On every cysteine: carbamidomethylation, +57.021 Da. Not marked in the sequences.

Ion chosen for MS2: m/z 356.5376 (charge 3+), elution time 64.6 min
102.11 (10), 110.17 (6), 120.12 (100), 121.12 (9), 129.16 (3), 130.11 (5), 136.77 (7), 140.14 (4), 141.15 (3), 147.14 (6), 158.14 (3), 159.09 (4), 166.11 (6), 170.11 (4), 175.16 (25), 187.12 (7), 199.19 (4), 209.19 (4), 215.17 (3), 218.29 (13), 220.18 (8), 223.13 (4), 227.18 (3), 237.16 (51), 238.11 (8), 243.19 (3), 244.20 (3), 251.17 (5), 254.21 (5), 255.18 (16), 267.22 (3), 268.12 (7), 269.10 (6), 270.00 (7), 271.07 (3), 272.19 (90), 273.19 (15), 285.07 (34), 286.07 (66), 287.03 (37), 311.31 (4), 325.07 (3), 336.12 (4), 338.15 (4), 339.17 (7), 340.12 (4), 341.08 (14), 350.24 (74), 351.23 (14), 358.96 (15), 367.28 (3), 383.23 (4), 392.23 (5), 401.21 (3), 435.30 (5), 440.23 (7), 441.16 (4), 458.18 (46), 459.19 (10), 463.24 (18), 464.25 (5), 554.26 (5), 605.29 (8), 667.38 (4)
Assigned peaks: H immonium at 110.17, F immonium at 120.12, y1-NH3 at 158.14, y1 at 175.16, a2 at 209.19, b2 at 237.16, y2-H2O at 254.21, y2-NH3 at 255.18, y2 at 272.19, b3 at 350.24, b3 13C at 351.23, y3-H2O at 383.23, y3 at 401.21, y4 at 458.18, y4 13C at 459.19, b4 at 463.24, b4 13C at 464.25, y5 at 605.29, b6 at 667.38
Ranking:
1. VHIIFGEPR: very high, 99%
PTMs: none
Theoretical neutral mass: 1066.5924 Da
Mass error: -1.3 ppm
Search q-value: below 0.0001
Protein: Melanoma-associated antigen B4 (Mageb4, A2A9R3)
Protein's organism: Mus musculus
Observed mass: 1066.591 Da

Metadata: The analysed material came from Mus musculus. The study asks how the piRNA-guided protein MIWI2 directs de novo DNA methylation of young transposable elements in male foetal germ cells. Anti-HA affinity purifications from foetal testes of mice carrying HA-tagged SPOCD1 were compared with the same purification from wild-type testes to find SPOCD1-associated proteins, with lysates treated with benzonase. Recorded for this sample: material: foetal testis; time: embryonic day 16.5; genotype: wild type; treatment: benzonase; extract: anti-HA immunoprecipitation. Enzyme: trypsin. MS/MS on Orbitrap Fusion Lumos, fragmentation by HCD. Fragments were measured at unit resolution, so match them within 0.5 m/z.